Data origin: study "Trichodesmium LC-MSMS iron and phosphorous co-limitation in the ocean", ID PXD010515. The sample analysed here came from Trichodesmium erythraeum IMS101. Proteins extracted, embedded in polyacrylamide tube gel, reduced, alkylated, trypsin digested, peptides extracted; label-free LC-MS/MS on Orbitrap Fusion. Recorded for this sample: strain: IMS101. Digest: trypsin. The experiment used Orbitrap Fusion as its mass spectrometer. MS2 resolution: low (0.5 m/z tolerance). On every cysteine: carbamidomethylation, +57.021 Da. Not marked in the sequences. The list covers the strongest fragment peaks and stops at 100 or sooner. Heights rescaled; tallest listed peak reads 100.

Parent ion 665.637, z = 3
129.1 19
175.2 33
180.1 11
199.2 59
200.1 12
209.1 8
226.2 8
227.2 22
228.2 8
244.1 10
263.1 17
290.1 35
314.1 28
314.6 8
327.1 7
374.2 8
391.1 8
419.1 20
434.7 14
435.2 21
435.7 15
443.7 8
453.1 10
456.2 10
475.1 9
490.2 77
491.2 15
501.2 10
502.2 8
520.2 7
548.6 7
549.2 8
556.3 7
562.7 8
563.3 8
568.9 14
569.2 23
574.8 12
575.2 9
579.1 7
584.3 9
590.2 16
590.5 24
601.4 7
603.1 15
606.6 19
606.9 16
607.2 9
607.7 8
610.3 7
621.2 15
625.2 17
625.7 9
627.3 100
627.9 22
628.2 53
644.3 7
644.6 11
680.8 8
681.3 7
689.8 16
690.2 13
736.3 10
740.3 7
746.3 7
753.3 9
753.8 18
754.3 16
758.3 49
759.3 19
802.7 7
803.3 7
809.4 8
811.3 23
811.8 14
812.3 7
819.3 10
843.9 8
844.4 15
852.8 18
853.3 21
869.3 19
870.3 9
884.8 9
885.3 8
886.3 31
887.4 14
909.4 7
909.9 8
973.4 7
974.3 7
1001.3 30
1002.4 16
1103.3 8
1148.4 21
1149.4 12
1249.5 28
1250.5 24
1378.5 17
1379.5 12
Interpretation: ILM(ox)DKETFDQMHAEDR (almost certain, 99%)
Mods: oxidation on M3 | Calculated mass: 1993.8874 Da | Explained intensity: 56% | Cleavages seen: 14 of 15 | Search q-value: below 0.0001 | Protein: Transaldolase (tal, Q119R0) | Location: 280-295 | Residues the ladder does not order: none
Explained peaks: 175.2 (y1), 290.1 (y2), 419.1 (y3), 490.2 (y4), 627.3 (y5), 314.1 (y5^2), 758.3 (y6), 886.3 (y7), 443.7 (y7^2), 1001.3 (y8), 501.2 (y8^2), 1148.4 (y9), 574.8 (y9^2), 1249.5 (y10), 625.2 (y10^2), 1378.5 (y11), 689.8 (y11^2), 754.3 (y12^2), 811.3 (y13^2), 884.8 (y14^2), 590.5 (y14^3), 227.2 (b2), 374.2 (b3), 746.3 (b6), 753.3 (b12^2), 853.3 (b14^2), 740.3 (y6-H2O), 869.3 (y7-NH3), 209.1 (b2-H2O), 844.4 (b14-H2O^2), 199.2 (a2), 491.2 (y4 iso1), 759.3 (y6 iso1), 870.3 (y7-NH3 iso1), 887.4 (y7 iso1), 1002.4 (y8 iso1), 1149.4 (y9 iso1), 1250.5 (y10 iso1), 1379.5 (y11 iso1)